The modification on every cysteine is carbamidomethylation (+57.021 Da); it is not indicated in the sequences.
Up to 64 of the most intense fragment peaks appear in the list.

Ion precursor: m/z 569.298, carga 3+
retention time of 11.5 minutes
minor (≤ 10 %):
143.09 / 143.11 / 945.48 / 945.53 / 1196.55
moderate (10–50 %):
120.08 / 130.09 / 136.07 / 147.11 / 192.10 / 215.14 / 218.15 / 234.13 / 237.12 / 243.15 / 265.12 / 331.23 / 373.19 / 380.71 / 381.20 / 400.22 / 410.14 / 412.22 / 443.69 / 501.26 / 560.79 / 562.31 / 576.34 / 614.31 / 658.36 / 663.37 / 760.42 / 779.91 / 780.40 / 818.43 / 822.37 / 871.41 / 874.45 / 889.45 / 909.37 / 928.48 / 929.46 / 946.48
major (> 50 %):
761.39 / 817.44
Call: FNKELEQGPSGSTLAK (99%)
Monoisotopic mass: 1704.8683 Da
Intensity explained: 68%
Residues whose order the peaks leave open: N2-E6, G11-T13
Labelled peaks: {"120.08": "F immonium", "147.11": "y(1)", "215.14": "internal-TL", "218.15": "y(2)", "234.13": "a(2)", "243.15": "internal-NK", "331.23": "y(3)", "373.19": "b(3)-NH3", "380.71": "y(8)²⁺", "400.22": "y(9)-H2O²⁺", "501.26": "b(4)-H2O", "576.34": "y(6)", "663.37": "y(7)", "760.42": "y(8)", "761.39": "b(6)", "779.91": "y(15)²⁺", "780.40": "b(15)²⁺", "817.44": "y(9)", "889.45": "b(7)", "928.48": "y(10)-NH3", "946.48": "b(8)"}

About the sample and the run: Digestion was done with trypsin. Run on TripleTOF 6600+.